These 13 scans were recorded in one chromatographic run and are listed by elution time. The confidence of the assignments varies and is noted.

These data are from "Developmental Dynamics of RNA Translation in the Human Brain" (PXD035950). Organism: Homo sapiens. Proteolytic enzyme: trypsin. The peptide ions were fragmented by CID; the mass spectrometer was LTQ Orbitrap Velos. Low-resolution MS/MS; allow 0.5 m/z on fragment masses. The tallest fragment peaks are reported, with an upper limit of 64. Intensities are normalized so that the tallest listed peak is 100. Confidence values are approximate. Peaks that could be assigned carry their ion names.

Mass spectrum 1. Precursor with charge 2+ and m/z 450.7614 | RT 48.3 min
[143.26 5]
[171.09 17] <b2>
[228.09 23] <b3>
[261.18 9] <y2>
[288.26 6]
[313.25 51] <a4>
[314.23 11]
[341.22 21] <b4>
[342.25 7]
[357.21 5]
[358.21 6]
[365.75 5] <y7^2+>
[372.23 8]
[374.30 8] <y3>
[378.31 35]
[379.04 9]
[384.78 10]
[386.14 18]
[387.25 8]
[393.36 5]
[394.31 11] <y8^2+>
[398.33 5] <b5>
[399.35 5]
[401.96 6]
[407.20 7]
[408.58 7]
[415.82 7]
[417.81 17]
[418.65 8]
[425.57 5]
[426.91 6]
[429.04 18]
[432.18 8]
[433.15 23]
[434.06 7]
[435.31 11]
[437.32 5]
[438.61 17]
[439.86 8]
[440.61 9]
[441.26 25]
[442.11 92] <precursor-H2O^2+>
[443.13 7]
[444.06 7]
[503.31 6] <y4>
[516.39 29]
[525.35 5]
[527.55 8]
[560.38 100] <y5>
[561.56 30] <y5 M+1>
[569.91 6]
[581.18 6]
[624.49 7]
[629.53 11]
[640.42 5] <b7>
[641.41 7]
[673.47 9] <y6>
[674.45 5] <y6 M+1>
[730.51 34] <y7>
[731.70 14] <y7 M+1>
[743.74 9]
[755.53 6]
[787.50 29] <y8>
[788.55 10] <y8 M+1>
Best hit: LGGIGELNK (very high, 99%)
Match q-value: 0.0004
Peptide ends: one end was not made by the enzyme

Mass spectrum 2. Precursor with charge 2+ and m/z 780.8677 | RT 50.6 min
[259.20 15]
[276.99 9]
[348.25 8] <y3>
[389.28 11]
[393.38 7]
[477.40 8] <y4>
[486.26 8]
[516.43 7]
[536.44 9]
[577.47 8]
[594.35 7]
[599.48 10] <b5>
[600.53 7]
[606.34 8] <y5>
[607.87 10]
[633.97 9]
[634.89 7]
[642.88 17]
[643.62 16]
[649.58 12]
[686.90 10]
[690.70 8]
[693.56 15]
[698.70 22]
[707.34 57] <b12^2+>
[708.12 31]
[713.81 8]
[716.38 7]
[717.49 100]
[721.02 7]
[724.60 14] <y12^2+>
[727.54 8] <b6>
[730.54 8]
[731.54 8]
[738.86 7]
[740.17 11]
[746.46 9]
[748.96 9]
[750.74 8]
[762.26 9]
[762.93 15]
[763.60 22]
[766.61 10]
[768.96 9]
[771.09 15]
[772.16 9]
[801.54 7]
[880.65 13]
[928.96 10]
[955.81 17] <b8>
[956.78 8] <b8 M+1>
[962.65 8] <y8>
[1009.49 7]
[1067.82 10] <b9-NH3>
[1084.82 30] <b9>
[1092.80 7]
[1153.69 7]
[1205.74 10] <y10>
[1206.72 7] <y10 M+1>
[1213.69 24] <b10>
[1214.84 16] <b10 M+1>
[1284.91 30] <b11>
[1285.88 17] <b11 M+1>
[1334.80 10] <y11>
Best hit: ILENEKDLEEAEE (very high, 99%)
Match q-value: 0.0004
Peptide ends: one end was not made by the enzyme

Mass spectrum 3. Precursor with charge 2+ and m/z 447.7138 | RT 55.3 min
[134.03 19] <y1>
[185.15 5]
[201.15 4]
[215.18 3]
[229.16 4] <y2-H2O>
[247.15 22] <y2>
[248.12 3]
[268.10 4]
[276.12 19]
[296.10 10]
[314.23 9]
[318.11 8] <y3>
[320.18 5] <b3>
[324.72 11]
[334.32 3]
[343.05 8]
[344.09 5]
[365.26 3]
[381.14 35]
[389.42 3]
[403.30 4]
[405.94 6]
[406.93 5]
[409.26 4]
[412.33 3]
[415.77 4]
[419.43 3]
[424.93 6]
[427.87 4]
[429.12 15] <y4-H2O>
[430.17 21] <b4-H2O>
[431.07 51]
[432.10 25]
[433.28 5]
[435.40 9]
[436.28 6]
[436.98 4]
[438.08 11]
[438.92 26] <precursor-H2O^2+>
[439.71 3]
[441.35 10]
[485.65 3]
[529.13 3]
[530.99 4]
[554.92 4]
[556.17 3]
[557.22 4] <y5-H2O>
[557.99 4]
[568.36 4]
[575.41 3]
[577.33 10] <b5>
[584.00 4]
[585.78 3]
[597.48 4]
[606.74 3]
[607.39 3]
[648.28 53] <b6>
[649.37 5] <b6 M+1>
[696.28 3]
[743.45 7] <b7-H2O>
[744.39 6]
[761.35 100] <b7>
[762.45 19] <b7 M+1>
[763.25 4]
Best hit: TAFQEALD (high, 95%)
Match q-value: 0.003
Peptide ends: one end was not made by the enzyme

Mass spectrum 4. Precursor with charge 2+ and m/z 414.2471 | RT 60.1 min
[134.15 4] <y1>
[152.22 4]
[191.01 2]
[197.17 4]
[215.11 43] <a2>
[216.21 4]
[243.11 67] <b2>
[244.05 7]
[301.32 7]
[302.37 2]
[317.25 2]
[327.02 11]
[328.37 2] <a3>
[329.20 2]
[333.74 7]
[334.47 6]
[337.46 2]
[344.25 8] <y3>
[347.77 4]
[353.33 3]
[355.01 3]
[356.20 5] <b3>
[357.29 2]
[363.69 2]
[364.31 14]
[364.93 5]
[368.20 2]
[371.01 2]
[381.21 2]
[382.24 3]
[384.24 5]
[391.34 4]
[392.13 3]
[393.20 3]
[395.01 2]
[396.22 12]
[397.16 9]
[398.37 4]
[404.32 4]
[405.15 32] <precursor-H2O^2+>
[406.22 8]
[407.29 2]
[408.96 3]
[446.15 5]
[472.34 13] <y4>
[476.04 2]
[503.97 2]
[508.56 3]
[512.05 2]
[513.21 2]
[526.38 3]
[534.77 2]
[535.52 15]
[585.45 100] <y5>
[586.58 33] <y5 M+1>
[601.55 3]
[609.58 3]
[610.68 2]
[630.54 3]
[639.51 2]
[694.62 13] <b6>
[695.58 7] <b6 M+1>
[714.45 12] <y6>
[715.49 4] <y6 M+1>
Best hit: LELKPID (high, 95%)
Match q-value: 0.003
Peptide ends: one end was not made by the enzyme

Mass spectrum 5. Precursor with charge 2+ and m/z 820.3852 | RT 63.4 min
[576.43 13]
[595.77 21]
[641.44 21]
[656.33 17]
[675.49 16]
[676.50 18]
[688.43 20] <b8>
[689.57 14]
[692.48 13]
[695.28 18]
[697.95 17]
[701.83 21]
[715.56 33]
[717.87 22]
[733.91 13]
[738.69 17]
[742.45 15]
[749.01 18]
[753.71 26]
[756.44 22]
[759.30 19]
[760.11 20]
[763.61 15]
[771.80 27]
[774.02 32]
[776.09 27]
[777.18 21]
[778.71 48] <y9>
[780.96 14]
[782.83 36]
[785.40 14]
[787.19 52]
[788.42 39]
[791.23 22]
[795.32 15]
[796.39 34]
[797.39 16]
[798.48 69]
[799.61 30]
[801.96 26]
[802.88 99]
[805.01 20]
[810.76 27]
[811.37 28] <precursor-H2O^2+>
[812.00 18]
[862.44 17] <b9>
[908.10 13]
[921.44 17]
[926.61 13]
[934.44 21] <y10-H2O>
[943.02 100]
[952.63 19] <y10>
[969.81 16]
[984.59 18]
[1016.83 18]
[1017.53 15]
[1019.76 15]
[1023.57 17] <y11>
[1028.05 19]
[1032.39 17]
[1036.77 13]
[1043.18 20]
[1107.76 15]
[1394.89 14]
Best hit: SNVASSAAC[Propionamide]SSASSLGLG (moderate, 65%); else something unlisted (very low, 35%)

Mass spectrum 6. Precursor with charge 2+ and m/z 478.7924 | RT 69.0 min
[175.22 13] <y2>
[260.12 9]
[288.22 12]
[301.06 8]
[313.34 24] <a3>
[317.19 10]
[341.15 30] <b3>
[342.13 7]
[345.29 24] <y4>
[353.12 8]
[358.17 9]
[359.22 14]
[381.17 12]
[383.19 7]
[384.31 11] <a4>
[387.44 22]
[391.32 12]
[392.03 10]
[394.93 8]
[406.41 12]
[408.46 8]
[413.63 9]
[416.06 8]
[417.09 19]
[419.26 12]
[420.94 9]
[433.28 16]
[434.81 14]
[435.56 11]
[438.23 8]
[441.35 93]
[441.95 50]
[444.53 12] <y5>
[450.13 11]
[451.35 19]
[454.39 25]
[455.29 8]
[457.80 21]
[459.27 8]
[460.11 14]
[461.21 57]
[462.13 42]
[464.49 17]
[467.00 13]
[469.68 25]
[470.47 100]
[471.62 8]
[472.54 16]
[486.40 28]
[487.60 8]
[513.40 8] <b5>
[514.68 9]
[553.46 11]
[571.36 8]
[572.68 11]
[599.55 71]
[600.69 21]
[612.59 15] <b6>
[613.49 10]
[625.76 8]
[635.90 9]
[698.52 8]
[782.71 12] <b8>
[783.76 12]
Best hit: VLQATVVAVG (very low, 30%); else something unlisted (moderate, 70%)

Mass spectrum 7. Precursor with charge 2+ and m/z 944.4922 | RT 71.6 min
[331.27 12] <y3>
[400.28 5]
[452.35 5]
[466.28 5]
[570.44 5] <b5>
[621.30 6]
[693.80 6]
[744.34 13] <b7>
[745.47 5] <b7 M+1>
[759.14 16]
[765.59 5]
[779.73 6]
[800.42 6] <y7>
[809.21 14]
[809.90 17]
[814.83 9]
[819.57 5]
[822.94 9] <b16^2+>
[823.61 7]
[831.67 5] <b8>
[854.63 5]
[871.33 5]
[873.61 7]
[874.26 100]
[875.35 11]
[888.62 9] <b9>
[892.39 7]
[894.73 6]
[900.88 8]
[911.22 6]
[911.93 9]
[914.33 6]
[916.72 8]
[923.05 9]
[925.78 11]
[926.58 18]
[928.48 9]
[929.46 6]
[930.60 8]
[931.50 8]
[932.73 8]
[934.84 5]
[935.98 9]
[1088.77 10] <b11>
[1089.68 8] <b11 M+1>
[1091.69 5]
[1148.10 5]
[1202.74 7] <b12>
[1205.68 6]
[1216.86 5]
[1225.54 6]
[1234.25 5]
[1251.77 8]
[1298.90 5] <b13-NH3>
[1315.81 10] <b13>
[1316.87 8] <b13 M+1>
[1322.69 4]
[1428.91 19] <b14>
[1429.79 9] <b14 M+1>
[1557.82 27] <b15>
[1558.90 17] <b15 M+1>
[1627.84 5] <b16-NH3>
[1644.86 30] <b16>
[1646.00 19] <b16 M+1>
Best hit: RLSNVSSSGSINLLESPQ (very high, 99%)
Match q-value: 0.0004
Peptide ends: one end was not made by the enzyme

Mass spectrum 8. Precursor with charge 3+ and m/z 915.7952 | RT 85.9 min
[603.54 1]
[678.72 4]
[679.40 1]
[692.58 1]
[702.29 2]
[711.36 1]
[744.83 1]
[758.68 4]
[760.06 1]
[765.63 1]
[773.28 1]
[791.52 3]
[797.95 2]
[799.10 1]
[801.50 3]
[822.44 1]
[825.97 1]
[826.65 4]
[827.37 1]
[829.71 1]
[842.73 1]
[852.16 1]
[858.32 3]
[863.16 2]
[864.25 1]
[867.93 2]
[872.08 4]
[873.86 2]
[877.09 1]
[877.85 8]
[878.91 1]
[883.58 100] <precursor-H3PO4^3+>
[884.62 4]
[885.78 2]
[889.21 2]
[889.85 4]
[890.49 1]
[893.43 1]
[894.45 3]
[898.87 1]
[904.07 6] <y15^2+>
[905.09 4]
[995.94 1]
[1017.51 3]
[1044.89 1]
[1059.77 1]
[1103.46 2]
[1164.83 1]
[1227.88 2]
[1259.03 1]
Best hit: SSSLGNS[Phospho]PERGPLRPFVPEQELLR (very low, 20%); else S[Phospho]SSLGNSPERGPLRPFVPEQELLR (very low, 20%); else SS[Phospho]SLGNSPERGPLRPFVPEQELLR (very low, 15%); else SSS[Phospho]LGNSPERGPLRPFVPEQELLR (very low, 10%); else something unlisted (very low, 35%)

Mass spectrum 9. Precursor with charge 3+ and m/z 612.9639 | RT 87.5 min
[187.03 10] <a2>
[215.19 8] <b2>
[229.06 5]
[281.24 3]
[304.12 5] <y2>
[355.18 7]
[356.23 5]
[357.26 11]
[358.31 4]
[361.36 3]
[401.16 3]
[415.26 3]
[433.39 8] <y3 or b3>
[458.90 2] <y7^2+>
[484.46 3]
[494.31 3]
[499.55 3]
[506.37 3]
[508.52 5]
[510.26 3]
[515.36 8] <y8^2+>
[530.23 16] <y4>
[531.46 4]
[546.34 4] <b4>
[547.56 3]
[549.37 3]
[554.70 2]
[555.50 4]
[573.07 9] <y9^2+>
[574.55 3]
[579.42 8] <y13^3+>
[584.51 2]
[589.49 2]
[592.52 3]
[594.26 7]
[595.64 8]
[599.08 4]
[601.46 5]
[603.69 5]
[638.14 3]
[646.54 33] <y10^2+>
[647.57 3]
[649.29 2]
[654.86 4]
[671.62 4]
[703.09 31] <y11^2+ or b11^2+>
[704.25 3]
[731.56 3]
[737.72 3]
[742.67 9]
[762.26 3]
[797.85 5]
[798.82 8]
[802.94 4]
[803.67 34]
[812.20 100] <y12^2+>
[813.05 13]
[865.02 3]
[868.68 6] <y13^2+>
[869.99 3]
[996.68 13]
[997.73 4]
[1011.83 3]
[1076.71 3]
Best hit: TLW[Dioxidation]LFDIDRDPEER (high, 90%)
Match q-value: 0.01

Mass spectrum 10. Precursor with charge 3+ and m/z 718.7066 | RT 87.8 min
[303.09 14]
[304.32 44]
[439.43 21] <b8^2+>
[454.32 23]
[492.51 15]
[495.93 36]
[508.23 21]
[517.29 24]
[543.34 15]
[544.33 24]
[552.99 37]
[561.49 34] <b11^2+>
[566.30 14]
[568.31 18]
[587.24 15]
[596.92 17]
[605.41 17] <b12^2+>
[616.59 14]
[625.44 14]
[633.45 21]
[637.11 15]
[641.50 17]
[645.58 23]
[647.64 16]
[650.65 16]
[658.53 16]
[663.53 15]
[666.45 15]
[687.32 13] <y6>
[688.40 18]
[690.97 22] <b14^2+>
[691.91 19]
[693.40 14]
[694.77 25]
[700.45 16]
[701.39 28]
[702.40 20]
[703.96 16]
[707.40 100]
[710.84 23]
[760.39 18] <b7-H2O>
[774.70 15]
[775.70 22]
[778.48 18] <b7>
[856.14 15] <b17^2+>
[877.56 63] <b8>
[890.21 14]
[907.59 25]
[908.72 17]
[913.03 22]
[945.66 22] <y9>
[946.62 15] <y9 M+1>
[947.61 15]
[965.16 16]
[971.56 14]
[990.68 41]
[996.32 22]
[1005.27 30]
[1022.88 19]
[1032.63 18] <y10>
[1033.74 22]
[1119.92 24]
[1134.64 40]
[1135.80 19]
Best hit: N[Deamidated]AIHDILVSSASGNSNELALK (low, 55%); else something unlisted (low, 45%)

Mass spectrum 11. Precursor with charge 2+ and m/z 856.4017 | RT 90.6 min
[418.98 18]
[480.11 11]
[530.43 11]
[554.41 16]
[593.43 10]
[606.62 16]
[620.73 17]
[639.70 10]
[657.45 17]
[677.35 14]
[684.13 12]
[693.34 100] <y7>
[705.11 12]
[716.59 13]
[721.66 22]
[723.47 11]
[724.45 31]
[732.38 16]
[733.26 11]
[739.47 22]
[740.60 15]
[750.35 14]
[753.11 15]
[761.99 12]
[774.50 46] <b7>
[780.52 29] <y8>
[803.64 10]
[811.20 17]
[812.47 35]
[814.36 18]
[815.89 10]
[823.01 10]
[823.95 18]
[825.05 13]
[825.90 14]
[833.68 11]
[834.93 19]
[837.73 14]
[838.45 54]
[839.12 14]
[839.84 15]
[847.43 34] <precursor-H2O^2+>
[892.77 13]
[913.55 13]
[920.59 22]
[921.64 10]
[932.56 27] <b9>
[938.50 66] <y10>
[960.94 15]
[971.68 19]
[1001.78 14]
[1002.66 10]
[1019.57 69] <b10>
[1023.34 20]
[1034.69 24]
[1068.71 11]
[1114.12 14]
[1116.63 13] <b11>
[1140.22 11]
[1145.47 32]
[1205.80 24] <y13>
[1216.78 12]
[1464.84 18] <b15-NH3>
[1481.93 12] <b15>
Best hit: FDPFGPIGTSPPGPNPD (high, 90%)
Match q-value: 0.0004
Peptide ends: one end was not made by the enzyme

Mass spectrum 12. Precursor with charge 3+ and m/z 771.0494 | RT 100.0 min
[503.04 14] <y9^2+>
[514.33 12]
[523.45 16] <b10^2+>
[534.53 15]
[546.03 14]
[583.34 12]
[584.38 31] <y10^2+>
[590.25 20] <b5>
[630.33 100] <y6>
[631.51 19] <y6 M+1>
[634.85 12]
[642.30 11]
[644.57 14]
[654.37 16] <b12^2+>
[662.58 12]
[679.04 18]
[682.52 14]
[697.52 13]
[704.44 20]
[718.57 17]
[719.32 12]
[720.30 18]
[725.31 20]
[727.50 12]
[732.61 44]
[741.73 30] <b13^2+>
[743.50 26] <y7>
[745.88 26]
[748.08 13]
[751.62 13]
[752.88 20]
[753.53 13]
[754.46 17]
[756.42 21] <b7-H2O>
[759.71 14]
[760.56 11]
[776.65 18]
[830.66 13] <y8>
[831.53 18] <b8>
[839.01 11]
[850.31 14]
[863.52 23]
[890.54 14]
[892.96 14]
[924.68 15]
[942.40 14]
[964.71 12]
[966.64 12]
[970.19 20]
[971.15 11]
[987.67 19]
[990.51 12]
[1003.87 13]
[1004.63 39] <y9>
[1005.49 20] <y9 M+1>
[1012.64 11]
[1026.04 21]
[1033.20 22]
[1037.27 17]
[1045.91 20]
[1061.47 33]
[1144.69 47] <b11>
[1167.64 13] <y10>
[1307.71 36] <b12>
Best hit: NFAQEALGDVVYC[Propionamide]SLPEVGTK (high, 90%)
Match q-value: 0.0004
Peptide ends: one end was not made by the enzyme

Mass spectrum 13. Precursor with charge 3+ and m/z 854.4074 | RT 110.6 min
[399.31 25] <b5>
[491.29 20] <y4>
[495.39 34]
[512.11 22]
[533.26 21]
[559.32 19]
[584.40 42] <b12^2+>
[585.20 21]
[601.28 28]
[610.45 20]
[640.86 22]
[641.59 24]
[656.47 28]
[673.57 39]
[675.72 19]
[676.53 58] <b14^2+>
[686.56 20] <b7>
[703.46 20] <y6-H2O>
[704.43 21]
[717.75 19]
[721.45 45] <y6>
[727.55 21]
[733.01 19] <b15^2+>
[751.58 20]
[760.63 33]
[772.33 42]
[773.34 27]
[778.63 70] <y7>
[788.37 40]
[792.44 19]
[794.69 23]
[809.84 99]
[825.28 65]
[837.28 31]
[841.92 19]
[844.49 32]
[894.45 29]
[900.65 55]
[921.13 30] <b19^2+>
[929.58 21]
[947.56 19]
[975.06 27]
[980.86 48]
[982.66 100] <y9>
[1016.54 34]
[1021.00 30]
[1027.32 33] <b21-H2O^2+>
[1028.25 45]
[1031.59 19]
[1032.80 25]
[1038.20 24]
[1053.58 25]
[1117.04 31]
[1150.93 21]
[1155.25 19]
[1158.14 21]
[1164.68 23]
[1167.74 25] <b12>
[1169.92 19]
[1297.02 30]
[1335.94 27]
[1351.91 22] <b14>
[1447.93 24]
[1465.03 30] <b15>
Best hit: AAAANLC[Propionamide]PGDVILAIDGFGTESM[Oxidation]TH (high, 90%)
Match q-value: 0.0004
Peptide ends: one end was not made by the enzyme